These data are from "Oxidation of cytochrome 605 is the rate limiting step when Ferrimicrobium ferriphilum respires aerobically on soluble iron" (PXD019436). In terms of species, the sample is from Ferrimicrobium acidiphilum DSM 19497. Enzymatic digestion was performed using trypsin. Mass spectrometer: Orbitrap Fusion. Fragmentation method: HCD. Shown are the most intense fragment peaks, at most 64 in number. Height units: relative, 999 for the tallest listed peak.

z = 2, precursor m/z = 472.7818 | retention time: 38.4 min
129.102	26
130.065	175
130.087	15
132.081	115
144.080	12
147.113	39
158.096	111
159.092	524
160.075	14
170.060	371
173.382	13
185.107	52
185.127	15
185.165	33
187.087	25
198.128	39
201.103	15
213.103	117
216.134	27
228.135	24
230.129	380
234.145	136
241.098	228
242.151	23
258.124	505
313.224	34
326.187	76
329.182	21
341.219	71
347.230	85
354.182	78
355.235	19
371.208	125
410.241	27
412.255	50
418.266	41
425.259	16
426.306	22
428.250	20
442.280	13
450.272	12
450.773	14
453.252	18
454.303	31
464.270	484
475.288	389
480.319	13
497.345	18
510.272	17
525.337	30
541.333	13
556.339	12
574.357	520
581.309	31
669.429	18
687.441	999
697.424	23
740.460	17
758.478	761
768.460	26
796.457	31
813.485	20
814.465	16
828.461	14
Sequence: WALVGALSK
Estimated probability: 0.99
Close rivals: none in contention
Mods: none
Calculated mass: 943.5491 Da
Bond coverage: 8 of 8
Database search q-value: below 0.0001
Protein's organism: Ferrimicrobium acidiphilum
Observed mass: 943.549 Da
Order not shown by the fragments: none
Labelled peaks: y1-18 at 129.102, y1-17 at 130.087, y1 at 147.113, immonium W at 159.092, internal AL at 185.127, y2-18 at 216.134, internal VGA at 228.135, a2 at 230.129, y2 at 234.145, internal GAL at 242.151, b2 at 258.124, internal GALS at 329.182, internal ALVG at 341.219, y3 at 347.230, b3 at 371.208, y4 at 418.266, parent-17^2+ at 464.270, y5 at 475.288, y6 at 574.357, y7-18 at 669.429, y7 at 687.441, y8-18 at 740.460, y8 at 758.478